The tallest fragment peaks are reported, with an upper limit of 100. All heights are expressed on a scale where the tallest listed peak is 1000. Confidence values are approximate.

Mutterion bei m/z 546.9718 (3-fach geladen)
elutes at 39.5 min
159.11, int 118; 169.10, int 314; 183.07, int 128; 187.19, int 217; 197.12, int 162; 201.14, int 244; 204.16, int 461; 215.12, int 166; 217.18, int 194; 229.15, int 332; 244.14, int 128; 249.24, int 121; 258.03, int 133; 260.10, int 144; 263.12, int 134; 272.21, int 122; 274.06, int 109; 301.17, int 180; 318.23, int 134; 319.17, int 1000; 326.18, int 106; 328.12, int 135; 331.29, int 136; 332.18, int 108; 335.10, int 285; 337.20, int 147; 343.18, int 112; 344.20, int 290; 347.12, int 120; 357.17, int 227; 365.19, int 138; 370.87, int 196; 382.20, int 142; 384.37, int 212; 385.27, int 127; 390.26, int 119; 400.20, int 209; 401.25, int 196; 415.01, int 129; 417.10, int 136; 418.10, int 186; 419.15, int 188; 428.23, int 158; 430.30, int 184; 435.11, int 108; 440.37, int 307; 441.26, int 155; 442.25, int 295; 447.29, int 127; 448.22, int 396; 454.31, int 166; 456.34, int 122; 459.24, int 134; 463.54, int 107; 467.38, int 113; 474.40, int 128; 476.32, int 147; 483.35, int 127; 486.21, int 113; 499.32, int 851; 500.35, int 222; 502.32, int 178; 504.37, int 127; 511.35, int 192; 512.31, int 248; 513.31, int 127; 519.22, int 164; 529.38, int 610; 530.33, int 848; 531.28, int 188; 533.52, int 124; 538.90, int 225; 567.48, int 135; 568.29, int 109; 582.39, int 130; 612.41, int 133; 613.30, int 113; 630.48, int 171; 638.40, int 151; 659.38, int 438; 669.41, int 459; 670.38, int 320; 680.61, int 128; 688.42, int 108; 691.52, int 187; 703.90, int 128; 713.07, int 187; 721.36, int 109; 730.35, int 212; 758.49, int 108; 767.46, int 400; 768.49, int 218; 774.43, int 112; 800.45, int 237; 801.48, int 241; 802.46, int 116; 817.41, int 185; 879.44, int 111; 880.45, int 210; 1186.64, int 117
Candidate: SGIPVANSLMGLGGIPR
P(correct): 90%
Close rivals: nothing close
Modifications: none; Elemental formula: C71H123N21O21S; Bonds covered: 8 of 16; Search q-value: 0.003; Order taken from the database: S1-I3, P4-V5, A6-L9, G14-I15, P16-R17
Assigned peaks:
- b(3), 258.03
- y(2), 272.21
- b(4)-H2O, 337.20
- y(4), 442.25
- b(5), 454.31
- y(5), 499.32
- y(5) M+1, 500.35
- y(6), 612.41
- y(7), 669.41
- y(14)++, 691.52
- y(8), 800.45

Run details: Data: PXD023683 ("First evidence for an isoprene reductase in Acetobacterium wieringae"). Sample details: organism: enrichment culture (Acetobacterium wieringae and Comamonas sp.); material: cells; medium: H2/bicarbonate minimal medium; treatment: isoprene; time: 10 days. The proteins had been digested by trypsin. Instrument: Orbitrap Fusion Lumos (fragmentation by HCD). Fragments were measured at unit resolution, so match them within 0.5 m/z.